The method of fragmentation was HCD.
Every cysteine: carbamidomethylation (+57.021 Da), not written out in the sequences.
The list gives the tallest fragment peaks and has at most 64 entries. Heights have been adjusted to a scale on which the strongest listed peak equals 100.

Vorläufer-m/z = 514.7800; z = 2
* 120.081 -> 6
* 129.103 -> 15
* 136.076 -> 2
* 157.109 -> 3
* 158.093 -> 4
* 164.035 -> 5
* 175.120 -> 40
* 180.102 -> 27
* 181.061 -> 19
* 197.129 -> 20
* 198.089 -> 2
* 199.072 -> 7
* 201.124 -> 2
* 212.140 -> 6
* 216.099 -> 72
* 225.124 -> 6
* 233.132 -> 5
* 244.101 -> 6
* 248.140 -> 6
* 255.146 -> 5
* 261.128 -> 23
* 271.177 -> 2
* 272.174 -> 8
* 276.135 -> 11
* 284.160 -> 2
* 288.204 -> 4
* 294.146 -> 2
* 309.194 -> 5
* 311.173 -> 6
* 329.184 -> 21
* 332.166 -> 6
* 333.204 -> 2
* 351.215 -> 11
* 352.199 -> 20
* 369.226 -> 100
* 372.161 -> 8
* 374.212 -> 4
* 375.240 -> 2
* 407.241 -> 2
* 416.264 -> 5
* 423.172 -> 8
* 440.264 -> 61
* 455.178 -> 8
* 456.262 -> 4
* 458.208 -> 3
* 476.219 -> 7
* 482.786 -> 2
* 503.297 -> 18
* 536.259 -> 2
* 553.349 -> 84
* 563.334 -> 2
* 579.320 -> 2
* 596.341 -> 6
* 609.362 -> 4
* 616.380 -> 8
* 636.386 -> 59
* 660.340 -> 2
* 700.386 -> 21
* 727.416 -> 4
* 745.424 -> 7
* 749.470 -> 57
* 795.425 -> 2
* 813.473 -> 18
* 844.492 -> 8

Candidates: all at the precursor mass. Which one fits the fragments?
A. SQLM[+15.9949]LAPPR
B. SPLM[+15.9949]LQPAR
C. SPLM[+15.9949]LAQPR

(A)

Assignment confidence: 0.90
Marked peaks: y(3) 369.226, y(5) 553.349, b(2) 216.099, y(4) 440.264, y(6)-CH4SO 636.386, y(7)-CH4SO 749.470, y(1) 175.120, int LM[+15.9949] 261.128, y(6) 700.386, b(3) 329.184, y(3)-NH3 352.199, y(7) 813.473, y(3)-H2O 351.215, y(2) 272.174, b(2)-NH3 199.072, b(4) 476.219, b(6)-CH4SO 596.341, b(3)-H2O 311.173, int M[+15.9949]LA 332.166, y(2)-NH3 255.146, int LM[+15.9949]-CO 233.132, y(1)-NH3 158.093, int LM[+15.9949]L 374.212, b(4)-H2O 458.208, y(1)-H2O 157.109, y(7)-CH4SO²⁺ 375.240, b(2)-H2O 198.089, y(7)²⁺ 407.241, b(6) 660.340, parent-CH4SO²⁺ 482.786